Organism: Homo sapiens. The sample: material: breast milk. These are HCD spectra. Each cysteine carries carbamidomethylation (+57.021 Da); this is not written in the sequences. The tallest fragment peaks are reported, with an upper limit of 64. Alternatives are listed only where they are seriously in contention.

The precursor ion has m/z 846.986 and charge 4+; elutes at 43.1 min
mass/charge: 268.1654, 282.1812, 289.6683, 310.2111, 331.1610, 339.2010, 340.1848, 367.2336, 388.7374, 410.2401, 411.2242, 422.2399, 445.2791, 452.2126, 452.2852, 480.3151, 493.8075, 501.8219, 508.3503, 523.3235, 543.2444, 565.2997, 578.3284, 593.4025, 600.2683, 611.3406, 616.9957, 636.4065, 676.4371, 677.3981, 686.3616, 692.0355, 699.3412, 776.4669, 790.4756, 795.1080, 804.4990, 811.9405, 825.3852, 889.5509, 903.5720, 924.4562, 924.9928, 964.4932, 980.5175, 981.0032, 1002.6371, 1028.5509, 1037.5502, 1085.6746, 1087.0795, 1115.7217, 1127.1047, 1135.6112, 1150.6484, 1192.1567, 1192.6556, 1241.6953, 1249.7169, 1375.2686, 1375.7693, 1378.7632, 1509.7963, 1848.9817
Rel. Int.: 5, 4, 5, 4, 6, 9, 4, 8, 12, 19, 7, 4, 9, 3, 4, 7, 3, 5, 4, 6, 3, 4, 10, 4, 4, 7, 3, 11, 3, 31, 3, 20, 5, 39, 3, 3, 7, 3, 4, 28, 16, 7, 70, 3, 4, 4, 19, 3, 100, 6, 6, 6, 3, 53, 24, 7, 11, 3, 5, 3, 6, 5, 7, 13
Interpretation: ILPLAQPAVVLPVPQPEIMEVPKAKDTVYTK
Conf.: 99%
Other possibilities: none
Modifications: none | Molecular formula: C158H262N36O43S | Matched intensity: 72% | Protein: Beta-casein (CSN2, P05814) | Location: 81-111 | Measured neutral mass: 3383.915 Da
Assigned peaks:
- 268.1654: int PAV
- 282.1812: int PLA
- 310.2111: int VLP
- 340.1848: int PEI
- 367.2336: int PAVV
- 410.2401: int PLAQ
- 411.2242: y_3
- 422.2399: int PVPQ
- 452.2126: int PQPE
- 480.3151: int PAVVL
- 508.3503: b_5
- 565.2997: int PQPEI
- 578.3284: int PLAQPA
- 600.2683: int PEIME
- 611.3406: y_5
- 616.9957: y_16^3
- 636.4065: b_6
- 692.0355: y_18^3
- 699.3412: int PEIMEV
- 795.1080: y_21^3
- 804.4990: b_8
- 811.9405: y_14^2
- 903.5720: b_9
- 924.9928: y_16^2
- 980.5175: y_17-17^2
- 1002.6371: b_10
- 1028.5509: y_18-18^2
- 1037.5502: y_18^2
- 1087.0795: y_19^2
- 1115.7217: b_11
- 1127.1047: y_20-17^2
- 1135.6112: y_20^2
- 1150.6484: y_10
- 1192.1567: y_21^2
- 1192.6556: y_21^2 iso1
- 1241.6953: y_22^2
- 1249.7169: y_11
- 1375.2686: y_25^2
- 1375.7693: y_25^2 iso1
- 1378.7632: y_12
- 1509.7963: y_13
- 1848.9817: y_16